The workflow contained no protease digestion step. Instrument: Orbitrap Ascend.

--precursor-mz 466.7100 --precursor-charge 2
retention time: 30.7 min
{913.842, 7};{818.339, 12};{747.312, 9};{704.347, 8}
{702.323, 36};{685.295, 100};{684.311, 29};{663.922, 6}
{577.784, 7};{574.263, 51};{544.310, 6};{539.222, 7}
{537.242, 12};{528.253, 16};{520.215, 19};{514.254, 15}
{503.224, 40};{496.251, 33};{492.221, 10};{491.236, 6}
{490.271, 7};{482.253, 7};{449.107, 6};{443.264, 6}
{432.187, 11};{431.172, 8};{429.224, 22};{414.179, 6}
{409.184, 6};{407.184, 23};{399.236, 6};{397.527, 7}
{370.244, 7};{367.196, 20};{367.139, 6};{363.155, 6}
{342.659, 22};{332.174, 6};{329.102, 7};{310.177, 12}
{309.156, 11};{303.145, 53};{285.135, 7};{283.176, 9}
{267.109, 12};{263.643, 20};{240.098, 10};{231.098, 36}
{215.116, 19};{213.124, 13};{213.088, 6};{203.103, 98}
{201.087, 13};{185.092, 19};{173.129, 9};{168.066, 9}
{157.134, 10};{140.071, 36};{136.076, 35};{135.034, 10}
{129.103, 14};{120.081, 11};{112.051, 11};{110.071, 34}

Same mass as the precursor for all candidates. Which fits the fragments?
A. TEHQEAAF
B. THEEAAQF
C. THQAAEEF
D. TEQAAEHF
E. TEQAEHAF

Candidate D: TEQAAEHF.

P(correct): 0.99
Explained peaks: immonium H at 110.071; immonium F at 120.081; internal AE at 201.087; a2 at 203.103; b2-H2O at 213.088; b2 at 231.098; internal EH at 267.109; y2-H2O at 285.135; y2 at 303.145; y6-H2O++ at 342.659; y7-H2O++ at 407.184; internal AAEH at 409.184; y3-H2O at 414.179; y3 at 432.187; y4 at 503.224; y5 at 574.263; y6-H2O at 684.311; y6-NH3 at 685.295; y6 at 702.323